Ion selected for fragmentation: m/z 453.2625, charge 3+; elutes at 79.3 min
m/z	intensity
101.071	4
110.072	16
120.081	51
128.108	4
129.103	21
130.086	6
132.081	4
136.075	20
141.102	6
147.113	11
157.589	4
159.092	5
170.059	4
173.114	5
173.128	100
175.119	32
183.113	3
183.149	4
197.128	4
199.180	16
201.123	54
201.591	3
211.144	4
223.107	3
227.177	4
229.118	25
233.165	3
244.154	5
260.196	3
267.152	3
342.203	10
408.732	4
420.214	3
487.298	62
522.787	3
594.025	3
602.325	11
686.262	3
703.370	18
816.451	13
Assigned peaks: 175.119 = y1 +R, 487.298 = y4 +PSK, 244.154 = y4++, 602.325 = y5 +D, 703.370 = y6 +T, 816.451 = y7 +L, 408.732 = y7++, 522.787 = y9++ +DI, 201.123 = b2 +SL, 183.113 = b2-H2O, 173.128 = a2, 199.180 = LL-CO internal, 227.177 = LL internal, 229.118 = LD internal, 342.203 = LLD internal
Likeliest peptide: SLLDILTDPSKR, near certain, 99%
Mods: none
Elemental formula: C59H104N16O20
Theoretical neutral mass: 1356.7613 Da
Precursor mass error: +3.2 ppm
Intensity explained: 65%
Cleavages seen: 7 of 11
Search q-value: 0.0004
From protein: Mediator of RNA polymerase II transcription subunit 15 (MED15, Q96RN5)
Measured neutral mass: 1356.766 Da
Residues whose order the peaks leave open: S1-L2, D4-I5, P9-K11

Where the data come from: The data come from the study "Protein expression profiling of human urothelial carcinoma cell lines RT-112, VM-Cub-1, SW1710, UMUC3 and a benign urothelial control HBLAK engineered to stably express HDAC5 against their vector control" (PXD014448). The sample was sourced from Homo sapiens. Digestion enzyme: trypsin. Measured on Q Exactive (HCD).